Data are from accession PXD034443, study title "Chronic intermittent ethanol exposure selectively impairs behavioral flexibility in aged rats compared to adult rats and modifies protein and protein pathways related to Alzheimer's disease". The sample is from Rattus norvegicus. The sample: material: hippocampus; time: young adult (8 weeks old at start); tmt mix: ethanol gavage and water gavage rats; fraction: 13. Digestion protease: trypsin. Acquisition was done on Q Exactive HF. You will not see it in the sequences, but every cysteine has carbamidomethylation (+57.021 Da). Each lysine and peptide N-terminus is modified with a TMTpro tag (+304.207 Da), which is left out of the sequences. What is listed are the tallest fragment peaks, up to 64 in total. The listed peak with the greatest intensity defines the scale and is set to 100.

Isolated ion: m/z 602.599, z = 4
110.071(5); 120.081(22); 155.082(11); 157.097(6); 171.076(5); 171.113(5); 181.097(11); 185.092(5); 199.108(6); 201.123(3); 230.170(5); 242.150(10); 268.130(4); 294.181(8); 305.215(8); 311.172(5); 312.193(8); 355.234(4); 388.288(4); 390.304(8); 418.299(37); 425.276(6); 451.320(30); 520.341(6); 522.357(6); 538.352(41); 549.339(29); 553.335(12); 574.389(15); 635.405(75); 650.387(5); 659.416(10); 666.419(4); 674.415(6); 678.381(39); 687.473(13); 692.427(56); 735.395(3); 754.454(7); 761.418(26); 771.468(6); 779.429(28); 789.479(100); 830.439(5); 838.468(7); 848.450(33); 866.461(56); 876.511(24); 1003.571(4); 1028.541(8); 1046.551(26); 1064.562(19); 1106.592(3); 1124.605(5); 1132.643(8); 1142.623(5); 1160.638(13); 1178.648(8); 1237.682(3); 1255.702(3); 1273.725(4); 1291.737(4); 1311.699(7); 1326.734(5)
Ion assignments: y1 +K 451.32; y2 +S 538.35; y3 +P 635.41; y4 +G 692.43; y5 +P 789.48; y6 +S 876.51; y12 2+ 771.47; b1 +I 418.30; b2 +M 549.34; b3 +E 678.38; b4 +T 779.43; b5 +S 866.46; b7 +PT 1064.56; y2-H2O 520.34; y4-H2O 674.42; b4-H2O 761.42; b5-H2O 848.45; b7-H2O 1046.55; a1 390.30; a3 650.39; a5 838.47; internal PG 155.08; internal SP-CO 157.10; internal PT-CO 171.11; internal PT-H2O 181.10; internal SP 185.09; internal PT 199.11; internal IS 201.12; internal LQ 242.15; internal PTL-H2O 294.18; internal PTL 312.19; internal LLQ 355.23; internal PTLL 425.28; internal PTLLQ 553.34; internal PTLLQI 666.42; intact tag 305.22
Interpretation: IMETSPTLLQISPGPSK, probability 0.99
Mods: only the fixed ones | Calculated mass: 2406.3689 Da | Explained intensity: 80% | Protein: Rab11 family-interacting protein 5 (Rab11fip5, A0A0G2K1W1) | Residues: 1301-1317 | Organism: Rattus norvegicus | Measured neutral mass: 2406.367 Da